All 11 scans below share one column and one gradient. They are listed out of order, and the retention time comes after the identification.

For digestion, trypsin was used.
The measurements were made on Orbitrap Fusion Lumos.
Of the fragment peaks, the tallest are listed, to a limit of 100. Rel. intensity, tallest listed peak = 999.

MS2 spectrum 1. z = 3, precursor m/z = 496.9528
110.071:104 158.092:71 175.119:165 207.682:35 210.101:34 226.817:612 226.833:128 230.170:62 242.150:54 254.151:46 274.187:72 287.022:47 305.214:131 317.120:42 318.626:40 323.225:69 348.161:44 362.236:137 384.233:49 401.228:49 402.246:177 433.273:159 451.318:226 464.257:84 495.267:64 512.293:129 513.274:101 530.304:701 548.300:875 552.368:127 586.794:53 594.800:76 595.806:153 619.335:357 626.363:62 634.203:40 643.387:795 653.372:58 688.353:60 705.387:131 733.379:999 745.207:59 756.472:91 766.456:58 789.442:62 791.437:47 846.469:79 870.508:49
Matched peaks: y1+ +R (175.12), y2+ +V (274.19), y3+ +Q (402.25), y4+ +Q (530.30), y5+ +L (643.39), y6+ +I (756.47), y7+ +N (870.51), b1+ +[+304.2071]-G (362.24), b2+ +A (433.27), b3+ +D (548.30), b4+ +A (619.34), b5+ +N (733.38), b6+ +I (846.47), y1-NH3+ (158.09), y3-H2O+ (384.23), y4-H2O+ (512.29), y4-NH3+ (513.27), y5-NH3+ (626.36), a5+ (705.39), int LQ (242.15), intact tag (305.21)
ID: [+304.2071]-GADANILQQVR (prob. 0.99)
Eluted at 58.5 min

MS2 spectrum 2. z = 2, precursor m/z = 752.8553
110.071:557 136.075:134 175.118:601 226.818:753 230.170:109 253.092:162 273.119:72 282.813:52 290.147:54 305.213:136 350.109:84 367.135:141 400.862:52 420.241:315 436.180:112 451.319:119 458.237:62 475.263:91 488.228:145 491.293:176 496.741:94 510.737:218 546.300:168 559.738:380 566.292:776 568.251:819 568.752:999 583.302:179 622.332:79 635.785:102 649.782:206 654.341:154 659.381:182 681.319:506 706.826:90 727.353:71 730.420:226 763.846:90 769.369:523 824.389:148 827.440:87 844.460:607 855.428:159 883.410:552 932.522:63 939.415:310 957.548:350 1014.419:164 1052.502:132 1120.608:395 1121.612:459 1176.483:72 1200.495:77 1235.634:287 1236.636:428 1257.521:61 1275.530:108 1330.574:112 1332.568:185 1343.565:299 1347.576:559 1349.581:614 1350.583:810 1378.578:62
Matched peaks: y1+ +R (175.12), y2+ +D (290.15), y4+ +LY (566.29), y5+ +D (681.32), y8+ +MSD (1014.42), b1+ +[+304.2071]-W (491.29), b2+ +M (622.33), b4+ +SD (824.39), b5+ +D (939.42), b6+ +L (1052.50), y2-NH3+ (273.12), y3-NH3+ (436.18), Y immonium (136.08), intact tag (305.21)
ID: [+304.2071]-WMSDDLYDR (prob. 0.99)
Another precursor seems to contribute: [+304.2071]-DYADNHDYINALANSVR (3+), giving y4+ (475.26), y5+ (546.30), b2+ (583.30), b3+ (654.34), y6+ (659.38), y7+ (730.42), b4+ (769.37), y8+ (844.46), b5+ (883.41), y9+ (957.55), y10+ (1120.61), y11+ (1235.63)
Eluted at 68.5 min

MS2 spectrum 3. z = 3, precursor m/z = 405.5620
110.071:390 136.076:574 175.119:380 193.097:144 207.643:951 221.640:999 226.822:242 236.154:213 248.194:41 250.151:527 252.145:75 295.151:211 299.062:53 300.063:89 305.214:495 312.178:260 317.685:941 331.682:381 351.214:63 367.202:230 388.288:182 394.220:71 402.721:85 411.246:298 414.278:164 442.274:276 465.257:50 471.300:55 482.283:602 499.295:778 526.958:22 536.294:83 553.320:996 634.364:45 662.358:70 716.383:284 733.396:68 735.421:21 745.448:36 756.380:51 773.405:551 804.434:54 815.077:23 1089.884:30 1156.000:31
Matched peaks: y1+ +R (175.12), y2+ +H (312.18), y3+ +V (411.25), y4+ +A (482.28), y5+ +A (553.32), y6+ +Y (716.38), y7+ +G (773.41), b1+ +[+304.2071]-H (442.27), b1++ (221.64), b2+ +G (499.30), b2++ (250.15), b3+ +Y (662.36), b3++ (331.68), b4+ +A (733.40), b4++ (367.20), b5+ +A (804.43), b5++ (402.72), y2-NH3+ (295.15), y3-NH3+ (394.22), y4-NH3+ (465.26), y5-NH3+ (536.29), y7-NH3+ (756.38), a1+ (414.28), a2+ (471.30), a3+ (634.36), H immonium (110.07), Y immonium (136.08), intact tag (305.21)
ID: [+304.2071]-HGYAAVHR (prob. 0.99)
Eluted at 22.6 min

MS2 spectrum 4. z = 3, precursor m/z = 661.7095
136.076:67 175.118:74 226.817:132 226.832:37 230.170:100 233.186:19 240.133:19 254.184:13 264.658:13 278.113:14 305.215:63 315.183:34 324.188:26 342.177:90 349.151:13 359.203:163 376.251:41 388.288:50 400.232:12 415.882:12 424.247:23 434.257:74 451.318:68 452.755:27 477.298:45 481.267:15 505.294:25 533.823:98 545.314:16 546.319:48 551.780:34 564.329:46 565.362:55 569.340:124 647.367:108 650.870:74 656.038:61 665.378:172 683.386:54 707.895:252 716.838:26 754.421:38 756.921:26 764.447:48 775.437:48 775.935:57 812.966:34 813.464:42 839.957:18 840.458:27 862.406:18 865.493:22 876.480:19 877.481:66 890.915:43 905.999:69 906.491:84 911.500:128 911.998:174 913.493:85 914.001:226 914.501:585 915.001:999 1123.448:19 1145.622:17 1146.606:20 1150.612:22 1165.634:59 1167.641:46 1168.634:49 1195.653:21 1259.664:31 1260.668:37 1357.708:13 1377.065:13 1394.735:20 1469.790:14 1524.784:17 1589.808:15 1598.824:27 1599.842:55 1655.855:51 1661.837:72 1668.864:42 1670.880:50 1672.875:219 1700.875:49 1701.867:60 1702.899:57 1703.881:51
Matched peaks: y1+ +R (175.12), y3+ +PS (359.20), y5+ +PI (569.34), y6+ +N (683.39), y7+ +A (754.42), y11++ (775.44), b1+ +[+304.2071]-E (434.26), b2+ +A (505.29), b4++ +EK[+304.2071] (533.82), b6++ +YA (650.87), b7++ +N (707.90), b9++ +PI (812.97), y3-NH3+ (342.18), y6-H2O+ (665.38), a2+ (477.30), precursor-NH3+++ (656.04), int YAN (349.15), Y immonium (136.08), intact tag (305.22), y11++ 13C (775.94), b9++ 13C (813.46)
ID: [+304.2071]-EAEK[+304.2071]YANPIPSR (prob. 0.99)
Eluted at 49.3 min

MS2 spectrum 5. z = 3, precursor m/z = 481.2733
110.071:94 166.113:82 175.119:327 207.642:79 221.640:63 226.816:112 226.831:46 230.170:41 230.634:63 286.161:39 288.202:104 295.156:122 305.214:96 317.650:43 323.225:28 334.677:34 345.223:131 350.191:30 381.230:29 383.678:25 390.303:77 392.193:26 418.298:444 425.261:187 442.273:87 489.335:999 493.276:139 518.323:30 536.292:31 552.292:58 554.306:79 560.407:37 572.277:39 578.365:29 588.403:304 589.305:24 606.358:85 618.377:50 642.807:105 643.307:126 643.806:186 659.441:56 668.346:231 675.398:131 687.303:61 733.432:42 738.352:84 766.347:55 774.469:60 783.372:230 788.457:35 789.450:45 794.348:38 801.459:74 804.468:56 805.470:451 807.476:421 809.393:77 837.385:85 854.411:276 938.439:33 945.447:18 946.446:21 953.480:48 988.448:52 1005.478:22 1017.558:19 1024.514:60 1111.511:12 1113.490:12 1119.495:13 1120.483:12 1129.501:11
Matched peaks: y1+ +R (175.12), y2+ +L (288.20), y3+ +H (425.26), y4+ +E (554.31), y5+ +N (668.35), y5++ (334.68), y6+ +D (783.37), y6++ (392.19), y7+ +A (854.41), y8+ +V (953.48), y9+ +A (1024.51), b1+ +[+304.2071]-L (418.30), b2+ +A (489.34), b3+ +V (588.40), b4+ +A (659.44), b5+ +D (774.47), b7+ +NE (1017.56), y4-H2O+ (536.29), y6-NH3+ (766.35), y6-NH3++ (383.68), y7-NH3+ (837.39), a1+ (390.30), a3+ (560.41), H immonium (110.07), intact tag (305.21)
ID: [+304.2071]-LAVADNEHLR (prob. 0.99)
Eluted at 47.8 min

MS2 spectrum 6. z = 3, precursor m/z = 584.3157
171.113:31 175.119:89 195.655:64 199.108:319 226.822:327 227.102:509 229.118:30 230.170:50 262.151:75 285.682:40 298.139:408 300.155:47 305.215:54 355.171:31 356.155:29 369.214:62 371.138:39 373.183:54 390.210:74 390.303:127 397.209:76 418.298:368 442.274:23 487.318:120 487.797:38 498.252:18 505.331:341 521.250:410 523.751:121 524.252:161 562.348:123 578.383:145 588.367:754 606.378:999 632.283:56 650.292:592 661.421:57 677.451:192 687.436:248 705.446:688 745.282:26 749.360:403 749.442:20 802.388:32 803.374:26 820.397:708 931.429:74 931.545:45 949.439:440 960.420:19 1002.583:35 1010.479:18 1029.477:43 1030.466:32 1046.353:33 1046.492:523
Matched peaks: y1+ +R (175.12), y2+ +S (262.15), y3+ +Q (390.21), y4+ +M (521.25), y5+ +E (650.29), y6+ +V (749.36), y7+ +A (820.40), y8+ +E (949.44), y9+ +P (1046.49), y9++ (523.75), b1+ +[+304.2071]-I (418.30), b2+ +S (505.33), b3+ +T (606.38), b4+ +V (705.45), b6+ +PE (931.55), b7+ +A (1002.58), y3-NH3+ (373.18), y5-H2O+ (632.28), y7-H2O+ (802.39), y7-NH3+ (803.37), y8-H2O+ (931.43), b2-H2O+ (487.32), b3-H2O+ (588.37), b4-H2O+ (687.44), a1+ (390.30), a3+ (578.38), a4+ (677.45), int AV (171.11), int PE-CO (199.11), int PE (227.10), int VE (229.12), int PEA (298.14), int EAV (300.16), int VPEA (397.21), intact tag (305.22)
ID: [+304.2071]-ISTVPEAVEMQSR (prob. 0.99)
Eluted at 63.0 min

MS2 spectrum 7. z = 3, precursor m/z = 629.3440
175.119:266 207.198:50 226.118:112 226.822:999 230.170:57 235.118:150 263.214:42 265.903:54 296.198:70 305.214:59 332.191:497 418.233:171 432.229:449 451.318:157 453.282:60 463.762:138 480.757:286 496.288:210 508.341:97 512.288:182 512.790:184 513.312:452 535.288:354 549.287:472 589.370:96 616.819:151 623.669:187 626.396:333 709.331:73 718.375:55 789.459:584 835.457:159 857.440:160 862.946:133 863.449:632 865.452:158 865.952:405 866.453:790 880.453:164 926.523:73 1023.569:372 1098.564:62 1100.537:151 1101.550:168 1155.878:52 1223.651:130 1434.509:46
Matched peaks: y1+ +R (175.12), y4+ +PQL (513.31), y5+ +L (626.40), y6+ +Y (789.46), y7+ +H (926.52), y7++ (463.76), y8+ +P (1023.57), y8++ (512.29), y10+ +AE (1223.65), b3++ +[+304.2071]-RSD (332.19), b5+ +AE (863.45), b5++ (432.23), b6++ +P (480.76), b7++ +H (549.29), y4-NH3+ (496.29), a5+ (835.46), precursor-NH3+++ (623.67), int PQ (226.12), int PH (235.12), intact tag (305.21), y8++ 13C (512.79)
ID: [+304.2071]-RSDAEPHYLPQLR (prob. 0.99)
Eluted at 49.5 min

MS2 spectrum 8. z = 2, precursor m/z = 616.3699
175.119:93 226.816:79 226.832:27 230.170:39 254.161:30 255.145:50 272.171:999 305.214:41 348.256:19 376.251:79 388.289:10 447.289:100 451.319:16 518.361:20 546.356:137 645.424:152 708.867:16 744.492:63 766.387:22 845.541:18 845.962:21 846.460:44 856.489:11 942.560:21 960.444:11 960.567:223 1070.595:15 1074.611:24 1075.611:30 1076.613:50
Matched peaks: y1+ +R (175.12), y2+ +P (272.17), y8+ (856.49), b1+ +[+304.2071]-A (376.25), b2+ +A (447.29), b3+ +V (546.36), b4+ +V (645.42), b5+ +V (744.49), b6+ +T (845.54), b7+ +D (960.57), y2-H2O+ (254.16), y2-NH3+ (255.15), b7-H2O+ (942.56), a1+ (348.26), a3+ (518.36), intact tag (305.21)
ID: [+304.2071]-AAVVVTDPR (prob. 0.99)
Eluted at 46.9 min

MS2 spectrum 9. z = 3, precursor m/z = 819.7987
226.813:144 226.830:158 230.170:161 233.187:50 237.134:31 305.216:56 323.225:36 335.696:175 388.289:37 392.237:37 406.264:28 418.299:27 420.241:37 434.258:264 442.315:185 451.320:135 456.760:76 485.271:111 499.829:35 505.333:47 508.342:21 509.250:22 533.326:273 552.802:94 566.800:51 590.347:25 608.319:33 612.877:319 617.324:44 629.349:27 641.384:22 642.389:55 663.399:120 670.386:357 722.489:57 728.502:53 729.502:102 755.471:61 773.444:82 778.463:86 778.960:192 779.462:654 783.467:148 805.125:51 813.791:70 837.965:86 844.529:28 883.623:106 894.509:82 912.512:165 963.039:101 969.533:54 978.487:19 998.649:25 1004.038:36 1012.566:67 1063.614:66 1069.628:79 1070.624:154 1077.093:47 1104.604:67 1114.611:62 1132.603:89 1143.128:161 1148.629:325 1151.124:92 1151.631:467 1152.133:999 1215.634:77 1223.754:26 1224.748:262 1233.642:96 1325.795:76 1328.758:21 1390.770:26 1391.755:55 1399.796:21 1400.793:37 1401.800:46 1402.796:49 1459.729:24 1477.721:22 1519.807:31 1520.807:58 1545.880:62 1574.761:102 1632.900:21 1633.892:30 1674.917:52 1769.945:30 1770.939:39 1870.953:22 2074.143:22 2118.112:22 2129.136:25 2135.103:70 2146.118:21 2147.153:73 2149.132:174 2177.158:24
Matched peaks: y1+ +K[+304.2071] (451.32), y2+ +K[+304.2071] (883.62), y2++ (442.32), y3+ +D (998.65), y3++ (499.83), y5+ +PE (1224.75), y5++ (612.88), y6+ +T (1325.80), y6++ (663.40), y8+ +GY (1545.88), y8++ (773.44), y9+ +E (1674.92), y9++ (837.97), y10++ +I (894.51), y11++ +H (963.04), y12++ +V (1012.57), b1+ +[+304.2071]-E (434.26), b2+ +V (533.33), b3+ +H (670.39), b3++ (335.70), b4+ +I (783.47), b4++ (392.24), b5+ +E (912.51), b5++ (456.76), b6+ +G (969.53), b6++ (485.27), b7+ +Y (1132.60), b7++ (566.80), b8+ +T (1233.64), b8++ (617.32), b10+ +PE (1459.73), b11+ +D (1574.76), b12++ +K[+304.2071] (1004.04), b8-H2O+ (1215.63), b8-H2O++ (608.32), a1+ (406.26), a2+ (505.33), a3+ (642.39), a4+ (755.47), a7+ (1104.60), precursor-H2O+++ (813.79), int VH (237.13), intact tag (305.22)
ID: [+304.2071]-EVHIEGYTPEDK[+304.2071]K[+304.2071] (prob. 0.99)
Eluted at 53.8 min

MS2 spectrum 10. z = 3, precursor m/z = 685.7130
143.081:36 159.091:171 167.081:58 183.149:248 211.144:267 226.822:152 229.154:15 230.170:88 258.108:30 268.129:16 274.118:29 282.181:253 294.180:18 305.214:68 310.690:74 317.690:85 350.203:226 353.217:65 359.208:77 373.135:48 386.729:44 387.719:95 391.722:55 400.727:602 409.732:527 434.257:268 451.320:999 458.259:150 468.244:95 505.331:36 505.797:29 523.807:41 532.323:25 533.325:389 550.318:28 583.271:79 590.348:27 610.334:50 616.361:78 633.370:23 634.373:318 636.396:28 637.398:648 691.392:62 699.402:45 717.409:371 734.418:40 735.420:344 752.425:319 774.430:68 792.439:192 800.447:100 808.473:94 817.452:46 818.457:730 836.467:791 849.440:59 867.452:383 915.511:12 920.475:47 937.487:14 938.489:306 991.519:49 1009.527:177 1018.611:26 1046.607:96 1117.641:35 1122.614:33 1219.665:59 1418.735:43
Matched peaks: y1+ +K[+304.2071] (451.32), y2+ +W (637.40), y3+ +D (752.43), y4+ +D (867.45), y5+ +A (938.49), y6+ +A (1009.53), y7+ +L (1122.61), y8+ +P (1219.67), y8++ (610.33), b1+ +[+304.2071]-E (434.26), b2+ +V (533.33), b3+ +T (634.37), b4+ +T (735.42), b5+ +T (836.47), b7+ +PL (1046.61), b8+ +A (1117.64), b11+ +ADD (1418.74), y2-NH3++ (310.69), y3-H2O+ (734.42), y4-H2O+ (849.44), y5-H2O+ (920.48), y6-H2O+ (991.52), b3-H2O+ (616.36), b4-H2O+ (717.41), b5-H2O+ (818.46), b6-H2O+ (915.51), a2+ (505.33), a5+ (808.47), a7+ (1018.61), int AA (143.08), int PL-CO (183.15), int PL (211.14), int AAD (258.11), int PLA (282.18), int PLAA (353.22), int AADD (373.14), int PLAAD (468.24), int PLAADD (583.27), W immonium (159.09), intact tag (305.21)
ID: [+304.2071]-EVTTTPLAADDWK[+304.2071] (prob. 0.99)
Eluted at 72.0 min

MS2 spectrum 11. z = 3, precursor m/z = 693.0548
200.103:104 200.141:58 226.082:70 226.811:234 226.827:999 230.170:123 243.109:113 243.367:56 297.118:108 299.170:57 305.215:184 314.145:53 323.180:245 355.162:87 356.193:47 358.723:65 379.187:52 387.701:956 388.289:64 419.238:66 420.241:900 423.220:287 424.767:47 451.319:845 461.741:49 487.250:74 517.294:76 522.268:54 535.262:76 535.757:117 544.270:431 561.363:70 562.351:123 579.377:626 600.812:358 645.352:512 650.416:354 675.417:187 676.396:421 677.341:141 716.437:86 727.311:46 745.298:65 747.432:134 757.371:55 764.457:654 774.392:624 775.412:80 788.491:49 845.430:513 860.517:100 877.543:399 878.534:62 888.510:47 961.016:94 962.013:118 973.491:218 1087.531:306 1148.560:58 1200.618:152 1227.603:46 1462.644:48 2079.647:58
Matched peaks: y1+ +K[+304.2071] (451.32), y2+ +Q (579.38), y3+ +A (650.42), y4+ +N (764.46), y5+ +I (877.54), b1+ +[+304.2071]-D (420.24), b2+ +P (517.29), b3+ +Q (645.35), b4+ +E (774.39), b5+ +A (845.43), b6+ +Q (973.49), b7+ +N (1087.53), b8+ +I (1200.62), y2-H2O+ (561.36), y2-NH3+ (562.35), y4-NH3+ (747.43), y5-NH3+ (860.52), b4-NH3+ (757.37), int AQ (200.10), int QN (243.11), int INA (299.17), int AQN (314.15), int PQE (355.16), int QNI (356.19), intact tag (305.22)
ID: [+304.2071]-DPQEAQNIINAQK[+304.2071] (prob. 0.99)
Eluted at 58.9 min